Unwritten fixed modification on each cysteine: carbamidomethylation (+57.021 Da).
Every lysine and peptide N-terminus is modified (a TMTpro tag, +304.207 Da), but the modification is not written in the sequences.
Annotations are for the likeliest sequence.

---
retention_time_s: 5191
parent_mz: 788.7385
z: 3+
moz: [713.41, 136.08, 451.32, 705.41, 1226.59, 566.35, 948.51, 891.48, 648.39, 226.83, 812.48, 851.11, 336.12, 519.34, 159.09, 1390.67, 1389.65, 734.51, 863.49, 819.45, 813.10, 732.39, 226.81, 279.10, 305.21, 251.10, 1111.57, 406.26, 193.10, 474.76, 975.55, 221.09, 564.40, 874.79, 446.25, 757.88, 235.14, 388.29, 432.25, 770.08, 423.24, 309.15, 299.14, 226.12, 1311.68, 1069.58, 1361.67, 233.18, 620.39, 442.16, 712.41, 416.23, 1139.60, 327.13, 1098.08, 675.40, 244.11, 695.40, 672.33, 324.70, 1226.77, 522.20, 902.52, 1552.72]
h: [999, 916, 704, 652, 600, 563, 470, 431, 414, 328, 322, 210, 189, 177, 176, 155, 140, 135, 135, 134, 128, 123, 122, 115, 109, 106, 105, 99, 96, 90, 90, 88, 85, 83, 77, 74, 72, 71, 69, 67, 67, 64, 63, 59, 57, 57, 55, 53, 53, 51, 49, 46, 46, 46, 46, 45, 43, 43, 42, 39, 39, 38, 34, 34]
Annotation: 451.32 is y1, 566.35 is y2, 713.41 is y3, 812.48 is y4, 975.55 is y5, 406.26 is b1, 519.34 is b2, 648.39 is b3, 705.41 is b4, 891.48 is b5, 948.51 is b6, 1111.57 is b7, 1226.59 is b8, 1389.65 is b9, 1552.72 is b10, 695.40 is y3-H2O, 620.39 is a3, 863.49 is a5, 1361.67 is a9, 193.10 is GY-CO internal, 221.09 is GY internal, 244.11 is GW internal, 251.10 is YD-CO internal, 279.10 is YD internal, 299.14 is YY-CO internal, 327.13 is YY internal, 336.12 is GYD internal, 442.16 is YDY internal, 522.20 is WGYD internal, 136.08 is imm(Y), 159.09 is imm(W), 305.21 is cleaved tag
Interpretation: TLEGWGYDYYVFDK
Conf.: confident
Alternative assignments: -
PTMs: only the fixed ones | Elemental formula: C101[13C]14H160N18[15N]4O31 | Monoisotopic mass: 2363.1971 Da | Mass error: -1.4 ppm | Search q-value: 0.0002 | Measured neutral mass: 2363.194 Da | Residues whose order the peaks leave open: none

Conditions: Enzyme used for proteolysis: trypsin. Spectra from Orbitrap Fusion Lumos.